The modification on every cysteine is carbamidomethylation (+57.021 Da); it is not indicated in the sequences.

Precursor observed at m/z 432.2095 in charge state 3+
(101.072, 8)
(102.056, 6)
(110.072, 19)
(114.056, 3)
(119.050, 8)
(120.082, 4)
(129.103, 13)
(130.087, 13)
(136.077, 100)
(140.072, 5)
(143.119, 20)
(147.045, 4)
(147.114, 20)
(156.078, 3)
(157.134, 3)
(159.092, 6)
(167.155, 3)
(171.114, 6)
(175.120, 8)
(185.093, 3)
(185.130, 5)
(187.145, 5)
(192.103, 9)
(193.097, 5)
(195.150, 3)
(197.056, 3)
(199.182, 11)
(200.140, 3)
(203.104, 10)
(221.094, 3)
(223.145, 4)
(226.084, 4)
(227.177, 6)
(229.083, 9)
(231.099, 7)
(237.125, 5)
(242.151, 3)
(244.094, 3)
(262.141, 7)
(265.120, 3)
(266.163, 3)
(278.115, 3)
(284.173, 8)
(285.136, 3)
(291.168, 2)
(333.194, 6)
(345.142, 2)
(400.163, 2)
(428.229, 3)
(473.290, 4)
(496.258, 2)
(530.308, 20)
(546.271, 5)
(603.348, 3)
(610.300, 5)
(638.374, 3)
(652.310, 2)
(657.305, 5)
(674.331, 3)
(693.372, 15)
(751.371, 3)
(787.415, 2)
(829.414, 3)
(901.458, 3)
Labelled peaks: {"147.114": "y1", "284.173": "y2", "546.271": "y4", "674.331": "y5", "787.415": "y6", "901.458": "y7", "265.120": "b2", "129.103": "y1-H2O", "130.087": "y1-NH3", "266.163": "y2-H2O", "657.305": "y5-NH3", "237.125": "a2", "203.104": "int. TE-CO", "226.084": "int. EN-H2O", "231.099": "int. TE", "242.151": "int. LQ", "244.094": "int. EN", "285.136": "int. FH", "345.142": "int. TEN", "400.163": "int. DFH", "101.072": "immonium Q", "102.056": "immonium E", "110.072": "immonium H", "120.082": "immonium F", "136.077": "immonium Y"}
Candidate sequences:
* YTENLQDFHK - very strong
Modified residues: none
Backbone bonds with an ion: 7 of 9
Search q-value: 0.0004
Protein's organism: Candida albicans

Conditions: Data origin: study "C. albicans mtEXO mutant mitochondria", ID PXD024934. In terms of species, the sample is from Candida albicans. Recorded for this sample: material: isolated mitochondria; extract: FASP trypsin digest. Proteolysis: trypsin. Tandem mass spectra were obtained on LTQ Orbitrap Elite by means of HCD fragmentation.